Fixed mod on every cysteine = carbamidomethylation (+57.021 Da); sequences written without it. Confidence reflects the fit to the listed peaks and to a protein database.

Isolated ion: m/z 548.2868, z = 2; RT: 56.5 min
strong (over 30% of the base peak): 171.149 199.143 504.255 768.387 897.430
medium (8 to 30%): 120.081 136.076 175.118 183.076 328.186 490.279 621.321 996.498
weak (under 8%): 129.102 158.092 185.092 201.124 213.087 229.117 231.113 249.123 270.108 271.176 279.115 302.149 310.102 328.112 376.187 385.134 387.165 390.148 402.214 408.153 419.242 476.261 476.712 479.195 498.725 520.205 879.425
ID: VVEFMAMLR (0.99)
PTMs: none
Molecular formula: C49H82N12O12S2
Calculated monoisotopic mass: 1094.5617 Da
Mass error: -2.4 ppm
Cleavages seen: 7 of 8
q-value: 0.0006
Neutral mass: 1094.559 Da
Residues whose order the peaks leave open: M7-L8
Explained peaks: y7 897.430 | a2 171.149 | y6 768.387 | b2 199.143 | y5 621.321 | y1 175.118 | y4 490.279 | immonium F 120.081 | y8 996.498 | b3 328.186 | VE-CO internal 201.124 | y3 419.242 | y3-NH3 402.214 | y7-H2O 879.425 | VE internal 229.117 | y1-NH3 158.092 | y2-NH3 271.176 | y6-NH3^2 376.187 | FM internal 279.115 | EFMA internal 479.195

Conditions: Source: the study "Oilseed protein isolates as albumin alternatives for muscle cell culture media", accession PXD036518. Alkaline extraction (pH 12.5), acid precipitation (pH 4.5), resolubilization at pH 7.2, 3 kDa ultrafiltration; DTT/IAA, S-trap trypsin digestion; nanoLC C18 100-min gradient, Orbitrap Exploris 480 DDA. The sample: organism: Brassica napus; material: rapeseed protein isolate; extract: alkaline extraction, acid precipitation, soluble at pH 7.2, ultrafiltration 3 kDa. Proteins were digested with trypsin. Acquisition details: instrument Orbitrap Exploris 480, fragmentation HCD.